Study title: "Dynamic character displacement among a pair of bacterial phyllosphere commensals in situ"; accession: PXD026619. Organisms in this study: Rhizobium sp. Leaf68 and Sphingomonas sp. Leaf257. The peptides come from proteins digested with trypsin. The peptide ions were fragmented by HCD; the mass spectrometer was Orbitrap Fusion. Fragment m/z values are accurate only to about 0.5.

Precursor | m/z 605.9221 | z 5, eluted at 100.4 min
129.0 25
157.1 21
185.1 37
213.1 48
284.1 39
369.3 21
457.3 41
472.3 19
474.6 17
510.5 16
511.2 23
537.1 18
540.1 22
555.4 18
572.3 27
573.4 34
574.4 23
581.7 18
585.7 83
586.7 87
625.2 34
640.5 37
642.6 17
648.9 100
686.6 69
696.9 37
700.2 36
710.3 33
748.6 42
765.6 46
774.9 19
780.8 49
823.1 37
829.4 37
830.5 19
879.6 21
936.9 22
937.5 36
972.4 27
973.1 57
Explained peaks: 157.1 y1-18, 457.3 y4, 472.3 b4, 555.4 y5-17, 572.3 y5, 586.7 y15^3+, 625.2 y16^3+, 640.5 y11^2+, 648.9 y17^3+, 686.6 b6 or y18^3+, 696.9 y12^2+, 700.2 y6, 710.3 y19^3+, 765.6 y13^2+, 780.8 y21^3+, 823.1 y14^2+, 829.4 y7, 830.5 y7 isotope, 879.6 y15^2+, 936.9 y16^2+, 972.4 y17^2+
Peptide call: MKVILTPDALADLDHIAEHIEKDNPAR (confidence 0.99)
Mods: none
Molecular formula: C132H217N37O42S
Bond coverage: 14 of 26
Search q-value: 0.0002
Protein match: Type II toxin-antitoxin system RelE/ParE family toxin (HKX05_05120, A0A7Y7QZX1)
Residues: 1-27
Precursor neutral mass: 3024.574 Da
Residues the ladder does not order: M1-I4, L5-T6, P7-D8, A9-L10, A17-I20, N24-R27